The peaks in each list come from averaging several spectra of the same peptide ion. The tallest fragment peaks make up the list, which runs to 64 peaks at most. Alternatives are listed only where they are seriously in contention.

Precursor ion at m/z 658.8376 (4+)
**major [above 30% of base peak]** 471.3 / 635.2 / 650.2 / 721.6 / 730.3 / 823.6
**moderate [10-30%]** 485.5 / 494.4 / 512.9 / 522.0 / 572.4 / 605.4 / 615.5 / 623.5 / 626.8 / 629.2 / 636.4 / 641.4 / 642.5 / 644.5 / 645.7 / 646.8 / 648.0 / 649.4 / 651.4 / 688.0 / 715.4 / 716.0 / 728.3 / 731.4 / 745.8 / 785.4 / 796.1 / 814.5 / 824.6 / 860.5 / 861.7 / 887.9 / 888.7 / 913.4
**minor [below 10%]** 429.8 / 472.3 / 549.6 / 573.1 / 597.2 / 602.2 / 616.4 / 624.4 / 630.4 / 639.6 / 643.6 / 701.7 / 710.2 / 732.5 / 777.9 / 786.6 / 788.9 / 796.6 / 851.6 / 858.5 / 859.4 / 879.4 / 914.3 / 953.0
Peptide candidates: {"LREGNSAGKETSAKSEEKASTPAQR": "very high, 99%"}
Mods: none
Chemical formula: C106H182N36O42
Share of listed intensity explained: 46%
Bond coverage: 9 of 24
Protein: Dihydrolipoyllysine-residue succinyltransferase component of 2-oxoglutarate dehydrogenase complex (sucB, P0AFG6)
Location: 77-101
Interpreted peaks: y4 = 471.3, y4 13C = 472.3, b10 2+ = 522.0, y5 or b11 2+ = 572.4, y11 2+ = 602.2, b18 3+ = 635.2, b14 2+ = 715.4, b21 3+ = 721.6, b7 = 728.3, y7 = 730.3, y7 13C = 731.4, b8 = 785.4, b8 13C = 786.6, y15 2+ = 796.1, b16 2+ = 823.6, y8 = 858.5, y16 2+ = 860.5, b17 2+ = 887.9, b9 = 913.4, b9 13C = 914.3, y18 2+ = 953.0

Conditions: Material from Escherichia coli was analysed. Precursor fragmentation: CID. Fragment masses are of low resolution, good to about 0.5 m/z.